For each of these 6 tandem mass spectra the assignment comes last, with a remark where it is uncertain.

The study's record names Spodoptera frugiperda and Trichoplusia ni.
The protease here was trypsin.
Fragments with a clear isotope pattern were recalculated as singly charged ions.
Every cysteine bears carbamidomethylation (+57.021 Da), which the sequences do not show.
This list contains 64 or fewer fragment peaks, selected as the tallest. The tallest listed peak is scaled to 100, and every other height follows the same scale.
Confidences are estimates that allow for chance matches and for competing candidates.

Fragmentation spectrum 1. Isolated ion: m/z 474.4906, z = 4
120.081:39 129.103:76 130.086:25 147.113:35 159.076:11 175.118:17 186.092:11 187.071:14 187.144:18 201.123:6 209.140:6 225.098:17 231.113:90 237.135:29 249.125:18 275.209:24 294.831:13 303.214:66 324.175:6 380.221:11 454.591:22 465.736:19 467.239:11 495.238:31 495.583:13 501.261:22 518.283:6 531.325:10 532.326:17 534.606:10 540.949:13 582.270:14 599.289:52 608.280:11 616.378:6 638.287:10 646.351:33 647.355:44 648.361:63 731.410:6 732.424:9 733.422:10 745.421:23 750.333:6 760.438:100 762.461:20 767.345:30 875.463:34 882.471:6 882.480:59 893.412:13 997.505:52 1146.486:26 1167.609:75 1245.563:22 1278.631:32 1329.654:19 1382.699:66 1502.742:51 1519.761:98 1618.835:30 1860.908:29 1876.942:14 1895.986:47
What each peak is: y1 147.113; y2 275.209; y5 616.378; y6 745.421; y7 882.480; y7+++ 294.831; y8 997.505; y10 1167.609; y12 1382.699; y13 1519.761; y14 1618.835; y1-H2O 129.103; y1-NH3 130.086; y11-NH3 1278.631; y13-NH3 1502.742; b4-H2O 495.238; b5-H2O 582.270; b7-H2O 767.345; a2 249.125; imm. F 120.081
Putative peptide: EFVHSQGLDHEQNVKK
Certainty: very high
Molecular formula: C82H127N25O27
Calculated monoisotopic mass: 1893.9333 Da
Explained intensity: 44%
Bonds covered: 10 of 15
Precursor neutral mass: 1893.933 Da

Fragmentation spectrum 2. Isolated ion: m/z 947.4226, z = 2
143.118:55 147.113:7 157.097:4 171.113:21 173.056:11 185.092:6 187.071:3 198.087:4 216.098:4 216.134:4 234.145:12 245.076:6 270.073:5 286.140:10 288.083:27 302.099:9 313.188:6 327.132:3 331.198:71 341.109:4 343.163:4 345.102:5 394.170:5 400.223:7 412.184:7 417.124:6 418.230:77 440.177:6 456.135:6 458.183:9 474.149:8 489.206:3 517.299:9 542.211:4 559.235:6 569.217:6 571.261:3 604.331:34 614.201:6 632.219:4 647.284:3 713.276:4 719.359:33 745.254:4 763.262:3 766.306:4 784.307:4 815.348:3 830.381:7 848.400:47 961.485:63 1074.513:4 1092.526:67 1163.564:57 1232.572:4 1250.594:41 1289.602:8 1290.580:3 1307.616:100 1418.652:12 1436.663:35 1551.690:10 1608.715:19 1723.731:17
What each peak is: y1 147.113; y2 234.145; y3 331.198; y4 418.230; y5 517.299; y6 604.331; y7 719.359; y8 848.400; y9 961.485; y10 1092.526; y11 1163.564; y12 1250.594; y13 1307.616; y14 1436.663; y15 1551.690; y16 1608.715; y17 1723.731; b2 171.113; b3 286.140; b4 343.163; y2-H2O 216.134; y3-H2O 313.188; y4-H2O 400.223; y10-H2O 1074.513; y13-H2O 1289.602; y13-NH3 1290.580; y14-H2O 1418.652; b5-H2O 440.177; b6-H2O 569.217; b8-H2O 713.276; b9-H2O 784.307; a2 143.118; internal-SP-CO 157.097; internal-DG 173.056; internal-SP 185.092; internal-EG 187.071; internal-GSA-H2O 198.087; internal-GSA 216.098; internal-DE 245.076; internal-DGD 288.083; internal-GDE 302.099; internal-DGDE 417.124; internal-MLED 489.206
Putative peptide: GIDGDEGSAMLEDSVSPSK
Certainty: very high
Molecular formula: C76H124N20O34S
Calculated monoisotopic mass: 1892.8310 Da
Explained intensity: 90%
Bonds covered: 17 of 18
Precursor neutral mass: 1892.831 Da

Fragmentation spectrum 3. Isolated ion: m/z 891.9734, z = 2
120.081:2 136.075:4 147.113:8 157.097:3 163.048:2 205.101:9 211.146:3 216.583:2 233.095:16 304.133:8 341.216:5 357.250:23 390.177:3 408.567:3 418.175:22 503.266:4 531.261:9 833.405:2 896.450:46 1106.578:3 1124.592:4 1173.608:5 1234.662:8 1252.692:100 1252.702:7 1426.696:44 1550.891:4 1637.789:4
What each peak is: y1 147.113; y3 357.250; y11 1252.692; b2 233.095; b3 304.133; b4 418.175; b5 531.261; b13 1426.696; a2 205.101; a5 503.266; internal-IP 211.146
Putative peptide: TMANIPALVRDEDPLK
Certainty: high
Molecular formula: C77H131N21O25S
Calculated monoisotopic mass: 1781.9346 Da
Explained intensity: 70%
Bonds covered: 6 of 15
Precursor neutral mass: 1781.932 Da

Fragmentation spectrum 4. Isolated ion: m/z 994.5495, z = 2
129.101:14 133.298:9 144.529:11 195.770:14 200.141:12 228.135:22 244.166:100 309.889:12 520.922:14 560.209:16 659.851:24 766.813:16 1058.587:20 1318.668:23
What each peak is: y2 244.166; b2 228.135; b12 1318.668; b12++ 659.851; y1-H2O 129.101; b10-H2O 1058.587; a2 200.141
Putative peptide: NLIIHNNGSIQNIEAIPK
Certainty: low
Precursor neutral mass: 1987.084 Da

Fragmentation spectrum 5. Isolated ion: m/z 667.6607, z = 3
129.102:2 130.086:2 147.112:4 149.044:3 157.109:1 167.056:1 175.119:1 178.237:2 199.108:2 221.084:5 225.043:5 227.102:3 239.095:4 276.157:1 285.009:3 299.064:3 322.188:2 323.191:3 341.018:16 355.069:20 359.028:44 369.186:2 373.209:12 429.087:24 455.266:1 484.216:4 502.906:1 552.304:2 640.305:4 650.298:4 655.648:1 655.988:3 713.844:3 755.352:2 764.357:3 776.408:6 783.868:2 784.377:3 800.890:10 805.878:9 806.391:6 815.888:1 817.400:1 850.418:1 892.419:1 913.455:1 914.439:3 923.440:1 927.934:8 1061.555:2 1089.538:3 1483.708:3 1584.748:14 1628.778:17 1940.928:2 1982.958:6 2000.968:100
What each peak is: y1 147.112; y2 276.157; y3 373.209; b3 369.186; b4 484.216; b11++ 640.305; b12++ 713.844; b13++ 764.357; b14 1628.778; b16++ 927.934; y1-H2O 129.102; y1-NH3 130.086; y16-NH3++ 914.439; b7-NH3 850.418; b13-H2O++ 755.352; b14-H2O++ 805.878; p 2000.968
Putative peptide: RPDDNLRPEGEFTTPEK
Certainty: very high
Molecular formula: C85H133N25O31
Calculated monoisotopic mass: 1999.9599 Da
Explained intensity: 45%
Bonds covered: 8 of 16
Precursor neutral mass: 1999.960 Da

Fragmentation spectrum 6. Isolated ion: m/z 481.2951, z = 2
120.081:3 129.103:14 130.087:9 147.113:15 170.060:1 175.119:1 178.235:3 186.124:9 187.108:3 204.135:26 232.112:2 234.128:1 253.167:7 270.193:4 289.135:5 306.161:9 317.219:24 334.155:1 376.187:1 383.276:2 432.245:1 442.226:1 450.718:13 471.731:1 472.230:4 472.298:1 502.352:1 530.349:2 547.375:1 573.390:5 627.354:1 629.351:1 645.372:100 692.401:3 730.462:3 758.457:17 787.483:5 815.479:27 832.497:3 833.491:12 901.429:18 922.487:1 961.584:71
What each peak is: y1 147.113; y2 204.135; y3 317.219; y4 432.245; y6 692.401; b2 270.193; b3 383.276; b4 530.349; b5 645.372; b6 758.457; b7 815.479; y1-H2O 129.103; y1-NH3 130.087; y2-H2O 186.124; y2-NH3 187.108; b2-NH3 253.167; a4 502.352; a6 730.462; a7 787.483; p 961.584; internal-IFD 376.187; imm. F 120.081
Putative peptide: IRIFDLGK
Certainty: very high
Molecular formula: C45H76N12O11
Calculated monoisotopic mass: 960.5757 Da
Explained intensity: 80%
Bonds covered: 6 of 7
Precursor neutral mass: 960.576 Da